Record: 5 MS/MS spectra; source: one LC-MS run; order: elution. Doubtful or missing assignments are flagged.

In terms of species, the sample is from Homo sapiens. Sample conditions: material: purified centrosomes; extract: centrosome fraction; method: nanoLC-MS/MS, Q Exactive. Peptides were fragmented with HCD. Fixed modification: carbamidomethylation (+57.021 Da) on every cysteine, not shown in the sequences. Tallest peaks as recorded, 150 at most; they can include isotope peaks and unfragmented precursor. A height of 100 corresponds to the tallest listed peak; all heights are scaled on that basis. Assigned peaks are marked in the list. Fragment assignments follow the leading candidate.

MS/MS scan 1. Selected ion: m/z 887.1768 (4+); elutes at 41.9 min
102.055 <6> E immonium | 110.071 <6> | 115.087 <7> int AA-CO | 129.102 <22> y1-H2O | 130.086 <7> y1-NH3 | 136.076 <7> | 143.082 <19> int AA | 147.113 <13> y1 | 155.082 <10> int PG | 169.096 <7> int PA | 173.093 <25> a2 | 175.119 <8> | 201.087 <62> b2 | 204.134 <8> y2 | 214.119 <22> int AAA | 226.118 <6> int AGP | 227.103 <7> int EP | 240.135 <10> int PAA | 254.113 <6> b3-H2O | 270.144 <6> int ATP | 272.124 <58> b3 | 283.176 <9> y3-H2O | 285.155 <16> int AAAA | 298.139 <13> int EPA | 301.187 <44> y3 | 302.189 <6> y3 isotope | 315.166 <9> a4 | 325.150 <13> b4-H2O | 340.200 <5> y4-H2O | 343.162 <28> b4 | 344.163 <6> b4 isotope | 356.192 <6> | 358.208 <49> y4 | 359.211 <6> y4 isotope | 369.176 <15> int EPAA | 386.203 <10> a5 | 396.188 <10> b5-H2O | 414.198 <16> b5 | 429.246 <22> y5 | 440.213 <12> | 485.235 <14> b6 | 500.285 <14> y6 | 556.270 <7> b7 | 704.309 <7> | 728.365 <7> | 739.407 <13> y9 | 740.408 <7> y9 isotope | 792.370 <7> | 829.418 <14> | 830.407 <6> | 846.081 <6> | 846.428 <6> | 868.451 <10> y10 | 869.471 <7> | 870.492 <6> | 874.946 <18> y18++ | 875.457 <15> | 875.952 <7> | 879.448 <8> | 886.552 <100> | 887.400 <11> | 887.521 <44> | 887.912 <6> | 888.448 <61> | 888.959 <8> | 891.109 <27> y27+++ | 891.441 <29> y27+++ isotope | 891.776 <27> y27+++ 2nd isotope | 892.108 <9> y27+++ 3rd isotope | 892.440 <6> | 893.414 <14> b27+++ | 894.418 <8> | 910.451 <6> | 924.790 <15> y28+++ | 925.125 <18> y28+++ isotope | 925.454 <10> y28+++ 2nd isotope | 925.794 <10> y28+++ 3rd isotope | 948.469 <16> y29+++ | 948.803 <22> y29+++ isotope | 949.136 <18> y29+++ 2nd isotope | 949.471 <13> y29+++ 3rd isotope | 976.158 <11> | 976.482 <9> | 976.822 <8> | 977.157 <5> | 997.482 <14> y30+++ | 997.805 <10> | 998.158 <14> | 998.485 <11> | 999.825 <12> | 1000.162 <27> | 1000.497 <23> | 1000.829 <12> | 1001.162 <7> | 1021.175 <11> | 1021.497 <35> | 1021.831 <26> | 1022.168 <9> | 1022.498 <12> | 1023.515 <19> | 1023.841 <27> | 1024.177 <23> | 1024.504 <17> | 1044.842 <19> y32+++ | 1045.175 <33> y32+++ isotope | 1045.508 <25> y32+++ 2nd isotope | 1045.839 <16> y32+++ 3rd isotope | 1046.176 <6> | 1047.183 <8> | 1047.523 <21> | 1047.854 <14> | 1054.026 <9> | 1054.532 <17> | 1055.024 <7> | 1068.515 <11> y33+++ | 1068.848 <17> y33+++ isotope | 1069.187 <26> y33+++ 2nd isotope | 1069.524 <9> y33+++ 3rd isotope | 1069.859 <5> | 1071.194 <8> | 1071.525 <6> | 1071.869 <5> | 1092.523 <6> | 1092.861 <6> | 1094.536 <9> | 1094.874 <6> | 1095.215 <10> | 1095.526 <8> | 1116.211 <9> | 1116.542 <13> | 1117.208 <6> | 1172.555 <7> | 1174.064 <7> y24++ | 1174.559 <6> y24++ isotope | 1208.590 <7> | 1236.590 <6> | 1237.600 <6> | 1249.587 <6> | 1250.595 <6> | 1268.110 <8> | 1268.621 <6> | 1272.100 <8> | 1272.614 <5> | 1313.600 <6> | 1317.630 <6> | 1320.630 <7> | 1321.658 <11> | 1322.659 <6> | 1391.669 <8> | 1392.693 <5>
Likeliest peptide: AEAAAAAM(+15.99)ATPARPGEAEDAAERPLQDEPAAAAGPGK
Estimated confidence: 90%
Formula: C147H237N45O55S; Theoretical neutral mass: 3544.6852 Da; Bond coverage: 19 of 36; Order not fixed by the main ion series: A1-E2, P11-R13, P14-D19, A20-D27, P29-A31

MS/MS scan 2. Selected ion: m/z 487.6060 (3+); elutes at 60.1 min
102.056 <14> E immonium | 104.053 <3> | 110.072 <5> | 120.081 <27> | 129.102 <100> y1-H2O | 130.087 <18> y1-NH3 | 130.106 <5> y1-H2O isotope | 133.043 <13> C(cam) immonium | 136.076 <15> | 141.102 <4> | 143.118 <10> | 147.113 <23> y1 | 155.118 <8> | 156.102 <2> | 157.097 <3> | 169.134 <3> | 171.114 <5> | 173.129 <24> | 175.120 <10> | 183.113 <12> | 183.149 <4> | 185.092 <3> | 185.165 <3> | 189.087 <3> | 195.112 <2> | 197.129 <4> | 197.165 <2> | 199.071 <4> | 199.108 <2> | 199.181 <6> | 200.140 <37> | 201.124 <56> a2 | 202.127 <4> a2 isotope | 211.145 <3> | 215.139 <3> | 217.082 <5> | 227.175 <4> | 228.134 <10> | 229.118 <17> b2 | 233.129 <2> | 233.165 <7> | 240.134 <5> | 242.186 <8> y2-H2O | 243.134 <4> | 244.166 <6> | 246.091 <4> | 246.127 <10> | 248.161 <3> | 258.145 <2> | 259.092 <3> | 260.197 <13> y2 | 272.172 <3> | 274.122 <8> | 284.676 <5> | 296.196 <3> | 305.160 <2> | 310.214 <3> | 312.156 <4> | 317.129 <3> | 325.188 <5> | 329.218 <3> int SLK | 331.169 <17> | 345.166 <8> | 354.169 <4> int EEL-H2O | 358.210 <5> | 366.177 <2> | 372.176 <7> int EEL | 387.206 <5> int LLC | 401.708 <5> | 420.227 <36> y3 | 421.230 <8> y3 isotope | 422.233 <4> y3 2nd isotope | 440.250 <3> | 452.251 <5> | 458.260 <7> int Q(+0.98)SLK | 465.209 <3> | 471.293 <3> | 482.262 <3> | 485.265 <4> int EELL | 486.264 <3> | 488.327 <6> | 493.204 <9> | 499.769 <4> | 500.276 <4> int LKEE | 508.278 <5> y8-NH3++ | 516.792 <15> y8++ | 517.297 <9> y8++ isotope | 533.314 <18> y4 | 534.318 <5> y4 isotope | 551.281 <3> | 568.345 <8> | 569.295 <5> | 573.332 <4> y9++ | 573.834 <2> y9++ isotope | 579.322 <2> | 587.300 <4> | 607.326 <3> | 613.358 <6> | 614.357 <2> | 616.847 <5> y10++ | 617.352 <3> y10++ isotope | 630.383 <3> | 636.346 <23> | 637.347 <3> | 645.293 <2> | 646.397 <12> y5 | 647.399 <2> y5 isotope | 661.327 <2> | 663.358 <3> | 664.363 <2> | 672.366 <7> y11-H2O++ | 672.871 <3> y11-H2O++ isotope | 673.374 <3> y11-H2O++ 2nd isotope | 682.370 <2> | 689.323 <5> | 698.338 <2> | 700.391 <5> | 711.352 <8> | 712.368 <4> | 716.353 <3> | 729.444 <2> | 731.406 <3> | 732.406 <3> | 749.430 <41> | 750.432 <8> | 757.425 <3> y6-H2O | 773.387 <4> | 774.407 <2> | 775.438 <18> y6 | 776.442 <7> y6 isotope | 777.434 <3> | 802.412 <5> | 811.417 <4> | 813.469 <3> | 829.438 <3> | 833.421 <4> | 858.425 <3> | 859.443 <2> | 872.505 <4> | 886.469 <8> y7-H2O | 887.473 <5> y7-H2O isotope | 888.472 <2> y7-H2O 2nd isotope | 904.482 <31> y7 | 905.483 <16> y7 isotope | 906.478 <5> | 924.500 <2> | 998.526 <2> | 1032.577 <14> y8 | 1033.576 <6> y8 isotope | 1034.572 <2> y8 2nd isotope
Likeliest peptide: VQ(+0.98)SLKEELLCLK
Estimated confidence: 99%
Formula: C64H113N15O21S; Theoretical neutral mass: 1459.7956 Da; Bond coverage: 10 of 11; Order not fixed by the main ion series: V1-Q2

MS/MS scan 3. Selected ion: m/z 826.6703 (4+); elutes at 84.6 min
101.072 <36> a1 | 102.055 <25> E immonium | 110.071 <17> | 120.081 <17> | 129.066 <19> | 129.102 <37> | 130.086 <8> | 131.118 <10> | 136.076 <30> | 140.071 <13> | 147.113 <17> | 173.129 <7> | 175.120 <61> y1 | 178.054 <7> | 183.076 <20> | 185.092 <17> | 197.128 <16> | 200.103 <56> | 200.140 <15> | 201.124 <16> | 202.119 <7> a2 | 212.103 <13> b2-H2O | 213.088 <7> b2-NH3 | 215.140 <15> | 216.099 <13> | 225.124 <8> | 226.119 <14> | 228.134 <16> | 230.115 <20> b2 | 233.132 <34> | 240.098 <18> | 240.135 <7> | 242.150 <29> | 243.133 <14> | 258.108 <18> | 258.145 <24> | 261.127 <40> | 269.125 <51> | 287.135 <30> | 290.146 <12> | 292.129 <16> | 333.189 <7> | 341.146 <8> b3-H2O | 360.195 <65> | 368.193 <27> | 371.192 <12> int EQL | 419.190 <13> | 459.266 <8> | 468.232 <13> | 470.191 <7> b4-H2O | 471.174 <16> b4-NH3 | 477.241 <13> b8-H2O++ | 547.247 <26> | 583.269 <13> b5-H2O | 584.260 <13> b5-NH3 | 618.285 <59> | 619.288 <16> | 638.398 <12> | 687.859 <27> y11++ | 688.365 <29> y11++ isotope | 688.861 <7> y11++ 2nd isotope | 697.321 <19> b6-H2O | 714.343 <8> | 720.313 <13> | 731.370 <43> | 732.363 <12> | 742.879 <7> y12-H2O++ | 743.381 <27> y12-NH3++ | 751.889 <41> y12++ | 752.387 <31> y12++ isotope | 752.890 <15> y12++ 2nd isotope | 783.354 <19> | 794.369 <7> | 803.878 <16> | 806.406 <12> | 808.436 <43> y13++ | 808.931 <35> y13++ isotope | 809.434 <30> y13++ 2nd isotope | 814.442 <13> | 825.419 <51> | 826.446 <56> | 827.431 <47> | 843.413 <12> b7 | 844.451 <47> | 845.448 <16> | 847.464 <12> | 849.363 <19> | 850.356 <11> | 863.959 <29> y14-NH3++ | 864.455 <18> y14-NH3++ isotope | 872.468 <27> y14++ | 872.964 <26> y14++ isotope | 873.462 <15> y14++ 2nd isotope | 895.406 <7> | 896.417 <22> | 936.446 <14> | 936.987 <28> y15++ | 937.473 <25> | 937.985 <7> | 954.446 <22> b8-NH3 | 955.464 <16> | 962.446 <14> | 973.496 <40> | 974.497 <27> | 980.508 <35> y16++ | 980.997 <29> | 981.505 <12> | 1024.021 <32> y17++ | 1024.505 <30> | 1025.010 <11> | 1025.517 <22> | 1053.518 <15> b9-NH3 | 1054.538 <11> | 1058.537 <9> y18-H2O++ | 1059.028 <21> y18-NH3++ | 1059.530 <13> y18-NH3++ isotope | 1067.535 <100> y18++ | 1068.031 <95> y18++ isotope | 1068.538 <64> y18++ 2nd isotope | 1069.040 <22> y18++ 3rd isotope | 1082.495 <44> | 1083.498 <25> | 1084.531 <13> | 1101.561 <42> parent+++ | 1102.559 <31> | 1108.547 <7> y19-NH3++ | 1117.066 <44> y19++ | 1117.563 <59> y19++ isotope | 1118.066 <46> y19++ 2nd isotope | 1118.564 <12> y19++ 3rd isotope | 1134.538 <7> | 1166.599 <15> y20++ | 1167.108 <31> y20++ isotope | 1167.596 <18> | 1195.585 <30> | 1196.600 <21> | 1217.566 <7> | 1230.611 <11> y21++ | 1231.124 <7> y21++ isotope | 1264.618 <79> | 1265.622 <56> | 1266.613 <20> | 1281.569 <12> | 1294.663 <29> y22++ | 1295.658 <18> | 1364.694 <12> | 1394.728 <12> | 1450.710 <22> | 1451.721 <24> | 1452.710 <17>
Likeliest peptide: QTEELNKQVVSSSEQLQSCQAEIIELRR isolated at M+1
Estimated confidence: 80%
Other candidates: QTEELNKQ(+0.98)VVSSSEQLQSCQAEIIELRR, probability 10%; something else, probability 10%

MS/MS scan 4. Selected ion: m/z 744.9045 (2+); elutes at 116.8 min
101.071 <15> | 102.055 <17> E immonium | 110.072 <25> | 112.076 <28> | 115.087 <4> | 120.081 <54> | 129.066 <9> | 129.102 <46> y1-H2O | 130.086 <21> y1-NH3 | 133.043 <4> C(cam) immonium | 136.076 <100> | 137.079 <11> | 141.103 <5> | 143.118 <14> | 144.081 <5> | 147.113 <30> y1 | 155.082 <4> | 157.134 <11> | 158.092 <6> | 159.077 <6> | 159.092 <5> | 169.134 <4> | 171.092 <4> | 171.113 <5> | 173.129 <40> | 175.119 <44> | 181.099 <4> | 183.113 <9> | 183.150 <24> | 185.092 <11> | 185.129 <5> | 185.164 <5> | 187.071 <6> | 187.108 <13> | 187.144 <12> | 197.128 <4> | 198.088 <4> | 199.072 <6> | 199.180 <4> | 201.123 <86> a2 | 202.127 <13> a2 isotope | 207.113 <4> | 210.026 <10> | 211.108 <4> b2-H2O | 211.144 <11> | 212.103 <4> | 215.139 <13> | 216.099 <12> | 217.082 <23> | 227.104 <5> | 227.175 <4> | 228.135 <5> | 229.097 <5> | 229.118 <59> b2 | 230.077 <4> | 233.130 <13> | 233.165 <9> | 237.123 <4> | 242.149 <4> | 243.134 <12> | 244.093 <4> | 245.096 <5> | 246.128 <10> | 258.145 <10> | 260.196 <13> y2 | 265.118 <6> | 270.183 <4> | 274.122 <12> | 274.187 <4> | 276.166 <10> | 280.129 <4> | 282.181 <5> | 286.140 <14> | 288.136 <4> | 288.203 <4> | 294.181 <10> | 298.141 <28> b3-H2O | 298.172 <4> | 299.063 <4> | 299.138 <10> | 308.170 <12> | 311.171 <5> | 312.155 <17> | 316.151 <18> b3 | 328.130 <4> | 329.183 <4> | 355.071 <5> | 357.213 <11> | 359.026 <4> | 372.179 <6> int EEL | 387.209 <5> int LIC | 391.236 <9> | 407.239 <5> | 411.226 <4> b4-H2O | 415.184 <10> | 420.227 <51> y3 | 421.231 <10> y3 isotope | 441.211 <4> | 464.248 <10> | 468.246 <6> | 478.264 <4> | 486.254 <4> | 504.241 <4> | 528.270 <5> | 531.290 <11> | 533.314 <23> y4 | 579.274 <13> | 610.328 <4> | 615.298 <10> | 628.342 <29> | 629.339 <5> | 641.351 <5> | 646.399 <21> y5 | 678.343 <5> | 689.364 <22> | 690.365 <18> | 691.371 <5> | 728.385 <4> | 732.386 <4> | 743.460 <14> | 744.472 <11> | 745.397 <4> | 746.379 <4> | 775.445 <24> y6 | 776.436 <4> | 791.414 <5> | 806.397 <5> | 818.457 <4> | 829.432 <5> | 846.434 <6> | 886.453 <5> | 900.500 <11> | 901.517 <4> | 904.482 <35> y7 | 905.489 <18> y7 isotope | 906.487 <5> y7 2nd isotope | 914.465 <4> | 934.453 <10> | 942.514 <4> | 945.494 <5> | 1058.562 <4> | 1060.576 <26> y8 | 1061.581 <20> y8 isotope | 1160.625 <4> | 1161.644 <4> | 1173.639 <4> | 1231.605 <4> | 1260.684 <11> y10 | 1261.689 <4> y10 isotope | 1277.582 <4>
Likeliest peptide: VESLREELICLK
Estimated confidence: 90%
Formula: C64H113N17O21S; Theoretical neutral mass: 1487.8018 Da; Bond coverage: 10 of 11; Order not fixed by the main ion series: V1-E2

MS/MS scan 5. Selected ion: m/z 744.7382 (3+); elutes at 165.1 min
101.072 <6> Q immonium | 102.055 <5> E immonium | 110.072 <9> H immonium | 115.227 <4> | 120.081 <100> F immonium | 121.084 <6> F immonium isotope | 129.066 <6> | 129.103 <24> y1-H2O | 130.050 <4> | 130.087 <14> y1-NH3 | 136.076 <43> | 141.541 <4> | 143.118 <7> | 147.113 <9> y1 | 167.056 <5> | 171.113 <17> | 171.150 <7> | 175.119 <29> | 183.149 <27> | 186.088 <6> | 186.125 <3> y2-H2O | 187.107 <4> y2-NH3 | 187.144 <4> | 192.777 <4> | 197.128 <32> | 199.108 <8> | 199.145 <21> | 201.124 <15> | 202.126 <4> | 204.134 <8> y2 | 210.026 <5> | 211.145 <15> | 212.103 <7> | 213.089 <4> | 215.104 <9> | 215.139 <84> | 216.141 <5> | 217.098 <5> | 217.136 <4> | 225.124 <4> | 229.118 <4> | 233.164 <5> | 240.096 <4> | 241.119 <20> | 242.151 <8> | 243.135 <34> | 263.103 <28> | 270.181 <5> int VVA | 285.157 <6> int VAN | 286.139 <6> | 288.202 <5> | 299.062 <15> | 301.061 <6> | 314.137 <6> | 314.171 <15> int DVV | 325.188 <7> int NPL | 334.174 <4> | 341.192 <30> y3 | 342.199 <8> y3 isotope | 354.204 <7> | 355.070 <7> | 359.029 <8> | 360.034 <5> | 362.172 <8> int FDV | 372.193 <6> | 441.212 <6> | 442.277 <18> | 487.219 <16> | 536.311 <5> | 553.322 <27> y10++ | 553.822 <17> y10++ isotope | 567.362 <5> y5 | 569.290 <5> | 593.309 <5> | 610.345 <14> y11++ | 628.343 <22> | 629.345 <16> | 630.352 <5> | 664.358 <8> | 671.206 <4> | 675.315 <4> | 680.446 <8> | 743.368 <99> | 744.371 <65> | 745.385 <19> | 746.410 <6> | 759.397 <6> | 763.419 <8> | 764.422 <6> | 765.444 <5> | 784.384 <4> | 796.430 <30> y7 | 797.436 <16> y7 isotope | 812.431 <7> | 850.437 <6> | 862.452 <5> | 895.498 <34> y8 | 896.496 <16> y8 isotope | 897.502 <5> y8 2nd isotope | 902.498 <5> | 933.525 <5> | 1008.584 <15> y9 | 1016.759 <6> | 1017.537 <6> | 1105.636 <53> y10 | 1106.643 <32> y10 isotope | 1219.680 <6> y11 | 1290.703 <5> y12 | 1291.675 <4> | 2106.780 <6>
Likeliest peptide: (-17.03)-QKELFDVVANPLVNDLIHGK
Estimated confidence: 99%
Formula: C102H162N26O30; Theoretical neutral mass: 2231.1950 Da; Bond coverage: 10 of 19; Order not fixed by the main ion series: Q1-V8, N14-D15